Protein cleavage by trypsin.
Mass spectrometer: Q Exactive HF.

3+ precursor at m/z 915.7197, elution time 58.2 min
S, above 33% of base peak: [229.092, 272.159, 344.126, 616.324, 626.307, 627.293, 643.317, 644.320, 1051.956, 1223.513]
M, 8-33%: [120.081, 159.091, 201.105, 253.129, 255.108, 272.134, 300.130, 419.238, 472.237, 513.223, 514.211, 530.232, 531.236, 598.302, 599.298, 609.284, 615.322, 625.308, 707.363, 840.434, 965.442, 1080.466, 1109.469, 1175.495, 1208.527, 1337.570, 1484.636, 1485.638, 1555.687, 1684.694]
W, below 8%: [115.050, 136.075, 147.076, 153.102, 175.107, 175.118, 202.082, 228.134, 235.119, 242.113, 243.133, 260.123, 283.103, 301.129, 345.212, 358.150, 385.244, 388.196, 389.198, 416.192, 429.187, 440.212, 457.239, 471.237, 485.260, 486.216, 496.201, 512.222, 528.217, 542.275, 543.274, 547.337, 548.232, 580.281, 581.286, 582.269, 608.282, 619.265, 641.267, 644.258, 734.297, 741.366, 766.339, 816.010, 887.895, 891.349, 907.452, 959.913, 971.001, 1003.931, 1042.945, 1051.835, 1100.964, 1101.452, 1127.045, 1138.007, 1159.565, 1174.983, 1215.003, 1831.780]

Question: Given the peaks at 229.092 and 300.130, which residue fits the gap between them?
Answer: The gap equals 71.038 and corresponds to alanine (A), which has a residue mass of 71.037.

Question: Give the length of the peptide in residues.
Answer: The peptide is 24 residues long.

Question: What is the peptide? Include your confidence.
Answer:
- GGNAPMDPSSFEAFEQDEEC[+57.0215]KPFR (high)

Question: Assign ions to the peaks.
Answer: b2 (115.050), immonium F (120.081), y1 (175.118), b3 (229.092), a4 (272.134), b4-17 (283.103), b4 (300.130), internal PMD (344.126), y3 (419.238), b6 (528.217), y4 (547.337), internal PSSFE (548.232), internal PSSFEA (619.265), y5 (707.363), y15(2+) (959.913), y7 (965.442), y17-18(2+) (1042.945), y17(2+) (1051.956), y8 (1080.466), y18-17(2+) (1100.964), y18(2+) (1109.469), y19(2+) (1174.983), y19(2+) isotope (1175.495), y9 (1208.527), y20-17(2+) (1215.003), y20(2+) (1223.513), y10 (1337.570), y11 (1484.636), y11 isotope (1485.638), y12 (1555.687), y13 (1684.694), y14 (1831.780)

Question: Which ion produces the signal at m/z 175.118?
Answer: The ion y1 gives the peak at m/z 175.118; it corresponds to the last residue (R), charge 1+.

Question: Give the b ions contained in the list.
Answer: b2, b3, b4 and b6.